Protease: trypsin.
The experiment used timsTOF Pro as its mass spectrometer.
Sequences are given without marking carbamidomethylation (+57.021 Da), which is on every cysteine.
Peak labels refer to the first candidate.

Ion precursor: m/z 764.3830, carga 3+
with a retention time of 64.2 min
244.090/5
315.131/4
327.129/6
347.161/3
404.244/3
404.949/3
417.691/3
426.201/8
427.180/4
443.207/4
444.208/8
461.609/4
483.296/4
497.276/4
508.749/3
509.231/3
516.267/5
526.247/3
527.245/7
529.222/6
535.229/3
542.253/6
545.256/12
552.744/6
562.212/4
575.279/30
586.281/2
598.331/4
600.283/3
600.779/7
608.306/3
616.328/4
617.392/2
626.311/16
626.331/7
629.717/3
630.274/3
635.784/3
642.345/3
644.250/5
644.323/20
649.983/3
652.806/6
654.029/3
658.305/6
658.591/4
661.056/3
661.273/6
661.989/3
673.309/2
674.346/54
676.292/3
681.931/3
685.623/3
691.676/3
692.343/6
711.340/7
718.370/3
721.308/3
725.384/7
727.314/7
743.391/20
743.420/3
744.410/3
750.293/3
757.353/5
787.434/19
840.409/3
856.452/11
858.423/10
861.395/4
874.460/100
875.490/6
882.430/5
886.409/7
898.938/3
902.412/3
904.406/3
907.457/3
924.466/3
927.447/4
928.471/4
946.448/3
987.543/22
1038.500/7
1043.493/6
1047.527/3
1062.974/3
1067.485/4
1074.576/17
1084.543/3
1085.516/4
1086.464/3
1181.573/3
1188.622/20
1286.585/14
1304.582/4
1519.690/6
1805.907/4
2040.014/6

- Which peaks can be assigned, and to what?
  575.279,y5
674.346,y6 +V
787.434,y7 +L
874.460,y8 +S
987.543,y9 +I
1074.576,y10 +S
1188.622,y11 +N
924.466,y18++
444.208,b4
545.256,b5 +T
644.323,b6 +V
743.391,b7 +V
858.423,b8 +D
1304.582,b13
856.452,y8-H2O
426.201,b4-H2O
427.180,b4-NH3
527.245,b5-H2O
626.311,b6-H2O
725.384,b7-H2O
840.409,b8-H2O
927.447,b9-H2O
1085.516,b11-H2O
1286.585,b13-H2O
616.328,a6
244.090,int. QD
315.131,int. NEA

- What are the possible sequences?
  TVQDTVVDSSANSISLVNEANK, 0.99